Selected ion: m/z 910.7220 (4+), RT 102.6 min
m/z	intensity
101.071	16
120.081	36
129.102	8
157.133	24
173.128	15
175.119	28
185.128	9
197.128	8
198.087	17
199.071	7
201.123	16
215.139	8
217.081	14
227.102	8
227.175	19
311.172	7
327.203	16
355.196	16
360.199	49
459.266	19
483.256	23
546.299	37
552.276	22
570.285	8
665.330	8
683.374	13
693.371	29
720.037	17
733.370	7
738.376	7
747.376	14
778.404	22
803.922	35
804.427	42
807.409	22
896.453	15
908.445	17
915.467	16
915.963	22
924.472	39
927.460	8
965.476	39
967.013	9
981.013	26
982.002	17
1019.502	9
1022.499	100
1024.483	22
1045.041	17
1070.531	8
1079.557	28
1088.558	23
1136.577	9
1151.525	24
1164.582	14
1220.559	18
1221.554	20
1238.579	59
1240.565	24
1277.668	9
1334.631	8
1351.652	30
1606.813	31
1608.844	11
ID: ALEDVHLKEEISELPSGLQSIISEGGTNFSVGQR
Confidence: 99%
Runners-up: none
Modifications: none; Formula: C157H255N43O56; Calculated monoisotopic mass: 3638.8428 Da; Cleavages seen: 23 of 33; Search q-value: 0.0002; Neutral mass: 3638.859 Da
Annotation: 101.071 imm. Q; 120.081 imm. F; 157.133 a2; 173.128 IS-CO internal; 175.119 y1; 185.128 b2; 199.071 SE-H2O internal; 201.123 IS internal; 217.081 SE internal; 227.175 II internal; 355.196 LPSG internal; 360.199 y3; 459.266 y4; 483.256 PSGLQ internal; 546.299 y5; 570.285 PSGLQS internal; 665.330 b6; 693.371 y6; 738.376 b13-H2O++; 747.376 b13++; 778.404 b7; 803.922 b14++; 804.427 b14++ iso1; 807.409 y7; 908.445 y8; 915.467 b17-H2O++; 915.963 b17-NH3++; 924.472 b17++; 965.476 y9; 981.013 b18++; 1022.499 y10; 1045.041 b19++; 1079.557 b20-H2O++; 1088.558 b20++; 1136.577 b21-NH3++; 1151.525 y11; 1164.582 b10; 1220.559 y12-H2O; 1221.554 y12-NH3; 1238.579 y12; 1277.668 b11; 1334.631 y13-NH3; 1351.652 y13; 1606.813 b14

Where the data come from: Organism: Drosophila melanogaster. The proteins were cleaved with trypsin. Mass spectrometer: Q Exactive. Fragmentation method: HCD.